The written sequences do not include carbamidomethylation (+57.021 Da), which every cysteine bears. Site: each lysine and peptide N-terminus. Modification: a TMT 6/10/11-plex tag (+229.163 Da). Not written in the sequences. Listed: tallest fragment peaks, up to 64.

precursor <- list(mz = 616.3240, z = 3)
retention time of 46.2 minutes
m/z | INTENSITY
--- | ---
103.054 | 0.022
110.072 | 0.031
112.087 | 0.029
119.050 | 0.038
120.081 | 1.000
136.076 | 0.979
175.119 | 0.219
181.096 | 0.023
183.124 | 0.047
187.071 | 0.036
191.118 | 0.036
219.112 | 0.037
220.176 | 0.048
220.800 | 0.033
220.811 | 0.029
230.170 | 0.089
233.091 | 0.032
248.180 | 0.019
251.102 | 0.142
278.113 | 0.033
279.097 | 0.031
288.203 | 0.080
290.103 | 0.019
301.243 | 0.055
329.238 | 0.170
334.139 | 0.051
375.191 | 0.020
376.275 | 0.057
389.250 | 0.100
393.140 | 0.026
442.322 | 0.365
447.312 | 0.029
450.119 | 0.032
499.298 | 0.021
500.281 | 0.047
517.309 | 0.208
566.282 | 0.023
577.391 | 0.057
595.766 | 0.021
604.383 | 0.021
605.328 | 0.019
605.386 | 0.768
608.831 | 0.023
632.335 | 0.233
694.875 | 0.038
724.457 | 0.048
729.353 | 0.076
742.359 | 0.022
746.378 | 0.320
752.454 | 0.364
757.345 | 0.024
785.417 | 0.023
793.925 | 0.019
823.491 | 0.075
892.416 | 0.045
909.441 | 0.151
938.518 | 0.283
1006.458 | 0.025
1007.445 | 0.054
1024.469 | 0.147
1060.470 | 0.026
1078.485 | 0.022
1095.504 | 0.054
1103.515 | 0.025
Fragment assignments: 120.081 F immonium; 136.076 Y immonium; 605.386 b3; 442.322 b2; 752.454 b4; 746.378 y6; 938.518 b6; 632.335 y5; 175.119 y1; 517.309 y4; 329.238 b1; 909.441 y7; 1024.469 y8; 251.102 int(DY-CO); 389.250 y3; 230.170 cleaved tag; 288.203 y2; 729.353 y6-NH3; 823.491 b5; 577.391 a3; 301.243 a1; 1095.504 y9; 1007.445 y8-NH3; 334.139 int(FAD); 724.457 a4; 500.281 y4-NH3; 892.416 y7-NH3; 219.112 int(FA); 191.118 int(FA-CO); 187.071 int(AD); 278.113 int(YN); 279.097 int(DY); 112.087 R-NH3 immonium; 393.140 int(DYN); 1006.458 y8-H2O; 1078.485 y9-NH3; 499.298 y4-H2O
Likeliest peptide: VLYFADYNDQTLR
Confidence in the match: near certain, 99%
PTMs: only the fixed ones | Precursor error: +2.0 ppm | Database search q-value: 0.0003 | Precursor neutral mass: 1845.950 Da | Order not fixed by the main ion series: none

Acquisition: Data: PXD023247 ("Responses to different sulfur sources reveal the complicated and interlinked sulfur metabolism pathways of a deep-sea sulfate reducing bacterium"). Origin (species): Oceanidesulfovibrio marinus. Recorded for this sample: run type: fraction series; strain: CS1; material: cells. Proteins were proteolysed with trypsin. The peptide ions were fragmented by HCD; the mass spectrometer was Q Exactive Plus.